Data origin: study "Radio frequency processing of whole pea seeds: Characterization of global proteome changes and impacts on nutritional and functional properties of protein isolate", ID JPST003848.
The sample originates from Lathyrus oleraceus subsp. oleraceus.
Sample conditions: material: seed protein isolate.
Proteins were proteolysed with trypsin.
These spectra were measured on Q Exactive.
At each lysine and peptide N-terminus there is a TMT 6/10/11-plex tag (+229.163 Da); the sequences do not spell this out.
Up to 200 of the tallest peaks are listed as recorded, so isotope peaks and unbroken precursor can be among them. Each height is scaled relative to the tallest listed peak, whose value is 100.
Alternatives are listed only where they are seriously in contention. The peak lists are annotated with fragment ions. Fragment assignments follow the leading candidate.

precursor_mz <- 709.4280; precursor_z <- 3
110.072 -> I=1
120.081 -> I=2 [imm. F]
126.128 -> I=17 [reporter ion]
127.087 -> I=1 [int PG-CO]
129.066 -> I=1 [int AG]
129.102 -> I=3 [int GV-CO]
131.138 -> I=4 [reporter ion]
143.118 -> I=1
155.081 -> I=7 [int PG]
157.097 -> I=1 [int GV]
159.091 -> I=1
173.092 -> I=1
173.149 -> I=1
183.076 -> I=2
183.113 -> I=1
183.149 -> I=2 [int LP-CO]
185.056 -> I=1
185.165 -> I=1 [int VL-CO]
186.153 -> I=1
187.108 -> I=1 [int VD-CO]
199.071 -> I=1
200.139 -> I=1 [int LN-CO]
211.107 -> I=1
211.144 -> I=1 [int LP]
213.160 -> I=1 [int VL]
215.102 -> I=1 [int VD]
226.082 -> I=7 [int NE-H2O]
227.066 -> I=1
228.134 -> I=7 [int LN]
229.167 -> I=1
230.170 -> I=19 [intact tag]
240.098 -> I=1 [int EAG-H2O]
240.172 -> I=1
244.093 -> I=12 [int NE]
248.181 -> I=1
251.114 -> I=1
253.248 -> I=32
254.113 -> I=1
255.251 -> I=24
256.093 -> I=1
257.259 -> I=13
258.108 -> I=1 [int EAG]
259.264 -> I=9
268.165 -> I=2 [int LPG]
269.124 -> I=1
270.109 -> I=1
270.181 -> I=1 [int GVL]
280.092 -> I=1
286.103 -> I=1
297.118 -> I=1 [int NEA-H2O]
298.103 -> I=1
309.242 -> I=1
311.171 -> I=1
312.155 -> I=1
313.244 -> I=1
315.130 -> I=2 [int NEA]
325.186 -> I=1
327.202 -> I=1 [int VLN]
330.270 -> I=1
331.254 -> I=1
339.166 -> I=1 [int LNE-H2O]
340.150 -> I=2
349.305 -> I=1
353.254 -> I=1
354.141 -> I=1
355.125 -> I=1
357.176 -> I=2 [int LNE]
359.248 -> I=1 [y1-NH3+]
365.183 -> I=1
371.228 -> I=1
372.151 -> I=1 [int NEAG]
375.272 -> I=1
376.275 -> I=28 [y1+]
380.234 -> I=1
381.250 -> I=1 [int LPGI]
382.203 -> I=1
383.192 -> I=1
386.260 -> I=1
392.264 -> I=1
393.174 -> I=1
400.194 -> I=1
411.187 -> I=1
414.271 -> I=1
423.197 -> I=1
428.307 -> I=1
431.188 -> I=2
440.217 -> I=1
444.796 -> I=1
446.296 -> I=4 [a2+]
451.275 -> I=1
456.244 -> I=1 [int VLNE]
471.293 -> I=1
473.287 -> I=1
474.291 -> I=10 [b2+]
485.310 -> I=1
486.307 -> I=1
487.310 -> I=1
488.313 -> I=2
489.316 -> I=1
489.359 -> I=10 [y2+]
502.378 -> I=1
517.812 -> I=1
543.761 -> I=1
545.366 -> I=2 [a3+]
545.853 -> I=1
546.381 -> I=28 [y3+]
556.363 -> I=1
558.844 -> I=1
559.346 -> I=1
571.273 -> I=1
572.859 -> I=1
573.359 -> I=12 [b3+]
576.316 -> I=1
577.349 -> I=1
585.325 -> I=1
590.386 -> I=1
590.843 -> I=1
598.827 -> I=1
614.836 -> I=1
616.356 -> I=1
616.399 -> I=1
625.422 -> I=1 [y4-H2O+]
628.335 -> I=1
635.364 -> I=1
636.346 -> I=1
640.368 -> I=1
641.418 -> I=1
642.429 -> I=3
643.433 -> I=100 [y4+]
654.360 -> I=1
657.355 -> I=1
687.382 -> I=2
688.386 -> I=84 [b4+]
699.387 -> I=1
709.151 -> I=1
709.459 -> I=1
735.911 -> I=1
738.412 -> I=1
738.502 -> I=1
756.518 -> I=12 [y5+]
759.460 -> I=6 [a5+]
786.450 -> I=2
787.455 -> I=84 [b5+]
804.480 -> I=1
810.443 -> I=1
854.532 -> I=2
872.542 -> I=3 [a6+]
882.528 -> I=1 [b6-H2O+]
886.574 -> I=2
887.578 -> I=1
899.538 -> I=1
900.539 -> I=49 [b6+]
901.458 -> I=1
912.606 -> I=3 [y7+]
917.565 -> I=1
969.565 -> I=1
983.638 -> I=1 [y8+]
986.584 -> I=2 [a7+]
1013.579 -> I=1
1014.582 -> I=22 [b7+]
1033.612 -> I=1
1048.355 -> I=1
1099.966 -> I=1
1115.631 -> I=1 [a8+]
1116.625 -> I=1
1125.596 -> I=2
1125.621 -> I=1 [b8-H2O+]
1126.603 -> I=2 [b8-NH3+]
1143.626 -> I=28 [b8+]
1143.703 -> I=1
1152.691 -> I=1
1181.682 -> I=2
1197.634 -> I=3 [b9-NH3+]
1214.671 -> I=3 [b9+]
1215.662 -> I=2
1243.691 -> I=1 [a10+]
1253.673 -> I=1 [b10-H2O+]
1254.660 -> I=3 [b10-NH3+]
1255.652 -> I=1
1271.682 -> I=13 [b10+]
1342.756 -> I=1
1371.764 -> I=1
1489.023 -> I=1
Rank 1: PFVDVLNEAGVLPGIK
P(correct): 0.99
Alternative assignments: none
Elemental formula: C94[13C]8H166N20[15N]2O26
Calculated monoisotopic mass: 2125.2553 Da
Error: +3.2 ppm
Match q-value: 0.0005
Precursor neutral mass: 2125.262 Da
Stretches of unproven order: P1-F2